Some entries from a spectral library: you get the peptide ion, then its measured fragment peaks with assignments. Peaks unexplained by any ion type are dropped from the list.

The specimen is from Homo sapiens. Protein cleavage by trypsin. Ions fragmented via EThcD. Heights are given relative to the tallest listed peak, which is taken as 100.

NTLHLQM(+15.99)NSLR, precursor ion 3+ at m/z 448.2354
[
442.229 [32] <prec-H2O+++>
483.267 [67] <c(4)+>
596.351 [34] <c(5)+>
620.295 [26] <z(5)+>
724.409 [54] <c(6)+>
748.352 [51] <z(6)+>
861.436 [81] <z(7)+>
871.443 [54] <c(7)+>
985.486 [68] <c(8)+>
1111.580 [28] <z(9)+>
1112.588 [34] <z(9)+H+>
1185.598 [100] <c(10)+>
]
Conf.: 99%